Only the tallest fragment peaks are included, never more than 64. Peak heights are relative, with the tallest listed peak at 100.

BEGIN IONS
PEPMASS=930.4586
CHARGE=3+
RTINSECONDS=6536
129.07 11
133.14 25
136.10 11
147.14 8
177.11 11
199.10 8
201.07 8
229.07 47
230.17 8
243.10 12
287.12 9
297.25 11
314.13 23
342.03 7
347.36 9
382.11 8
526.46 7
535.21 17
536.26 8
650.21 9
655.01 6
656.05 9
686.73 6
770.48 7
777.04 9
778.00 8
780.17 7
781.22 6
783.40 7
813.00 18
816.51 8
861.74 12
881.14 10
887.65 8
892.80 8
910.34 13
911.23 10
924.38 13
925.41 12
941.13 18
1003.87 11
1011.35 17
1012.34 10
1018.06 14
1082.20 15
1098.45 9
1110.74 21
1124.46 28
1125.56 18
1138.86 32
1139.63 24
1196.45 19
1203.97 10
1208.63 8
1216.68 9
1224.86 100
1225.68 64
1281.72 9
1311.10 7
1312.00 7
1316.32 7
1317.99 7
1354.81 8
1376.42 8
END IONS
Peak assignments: 147.14 [y(1)] | 535.21 [y(5)] | 650.21 [y(6)] | 910.34 [y(8)] | 1011.35 [y(9)] | 1124.46 [y(10)] | 655.01 [y(17)^3] | 1138.86 [y(22)^2] | 1196.45 [y(23)^2] | 1224.86 [y(24)^2] | 229.07 [b(3)] | 342.03 [b(4)] | 1098.45 [b(13)] | 656.05 [b(15)^2] | 777.04 [b(17)^2] | 129.07 [y(1)-H2O] | 243.10 [y(2)-NH3] | 382.11 [b(5)-NH3] | 881.14 [b(19)-H2O^2] | 201.07 [a(3)] | 314.13 [a(4)] | 536.26 [y(5)+i] | 1012.34 [y(9)+i] | 1125.56 [y(10)+i]
Candidate: GGNIGDGGGAADRVINQILTEMDGMSIK
Reliability: 99%
Elemental formula: C114H193N35O42S2; Calculated mass: 2788.3484 Da; Precursor mass error: +2.0 ppm; Explained intensity: 48%; Backbone bonds with an ion: 14 of 27; Observed mass: 2788.354 Da; Order not shown by the fragments: G1-N3, G7-A11, D12-R13, V14-I15, N16-Q17, E21-M22, G24-I27

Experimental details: The biological material was derived from Xenopus laevis. Conditions of this sample: material: egg extract; extract: biotinylated H3.3 N-terminal tail peptide pull-down, streptavidin beads. The digestion used trypsin. Precursors were fragmented using HCD; instrument: Orbitrap Fusion. Low-resolution MS/MS; allow 0.5 m/z on fragment masses.